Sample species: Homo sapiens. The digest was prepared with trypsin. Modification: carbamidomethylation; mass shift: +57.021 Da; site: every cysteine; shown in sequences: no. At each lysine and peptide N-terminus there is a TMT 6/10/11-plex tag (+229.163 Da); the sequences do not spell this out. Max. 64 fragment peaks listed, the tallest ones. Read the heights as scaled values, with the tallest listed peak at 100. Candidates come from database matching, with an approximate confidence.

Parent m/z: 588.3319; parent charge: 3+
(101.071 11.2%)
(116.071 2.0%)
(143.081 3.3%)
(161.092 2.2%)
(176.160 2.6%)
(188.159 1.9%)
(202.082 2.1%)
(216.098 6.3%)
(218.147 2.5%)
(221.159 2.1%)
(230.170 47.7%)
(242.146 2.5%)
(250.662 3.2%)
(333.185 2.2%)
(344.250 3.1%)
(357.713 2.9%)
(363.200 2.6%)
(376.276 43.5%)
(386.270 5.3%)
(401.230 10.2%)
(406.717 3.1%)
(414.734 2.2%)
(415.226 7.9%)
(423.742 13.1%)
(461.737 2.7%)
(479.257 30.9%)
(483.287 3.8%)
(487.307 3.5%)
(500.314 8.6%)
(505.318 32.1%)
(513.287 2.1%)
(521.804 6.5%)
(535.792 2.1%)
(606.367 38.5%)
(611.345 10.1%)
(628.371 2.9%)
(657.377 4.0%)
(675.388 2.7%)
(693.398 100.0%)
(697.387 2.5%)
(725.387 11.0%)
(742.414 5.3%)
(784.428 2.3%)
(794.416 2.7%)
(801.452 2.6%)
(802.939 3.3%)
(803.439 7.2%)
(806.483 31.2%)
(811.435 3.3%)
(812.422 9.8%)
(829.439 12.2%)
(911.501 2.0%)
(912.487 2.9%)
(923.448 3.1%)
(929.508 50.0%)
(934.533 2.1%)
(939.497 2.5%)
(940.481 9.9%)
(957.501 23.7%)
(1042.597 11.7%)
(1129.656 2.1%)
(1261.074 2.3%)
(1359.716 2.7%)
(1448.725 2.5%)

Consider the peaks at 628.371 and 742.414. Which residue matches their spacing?
The gap equals 114.043 and corresponds to asparagine (N), which has a residue mass of 114.043.

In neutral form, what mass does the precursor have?
Computed: 1761.974 Da. Method: (m/z − 1.00728) × 3.

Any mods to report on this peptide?
None.

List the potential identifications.
1. RNQNSQISTEK, 99%

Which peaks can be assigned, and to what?
imm(Q) 101.071
int NS 202.082
int SQ 216.098
intact tag 230.170
b2-NH3^2+ 242.146
b2^2+ 250.662
b4-NH3^2+ 363.200
y1 376.276
b1 386.270
b5-NH3^2+ 406.717
b5^2+ 415.226
b6^2+ 479.257
b2-NH3 483.287
y2-H2O 487.307
b2 500.314
y2 505.318
b7^2+ 535.792
y3 606.367
b3-NH3 611.345
b3 628.371
y4-H2O 675.388
y4 693.398
b4-NH3 725.387
b4 742.414
a5 801.452
y5 806.483
b5-H2O 811.435
b5-NH3 812.422
b5 829.439
a6 929.508
y6 934.533
b6-H2O 939.497
b6-NH3 940.481
b6 957.501
y10-H2O 1359.716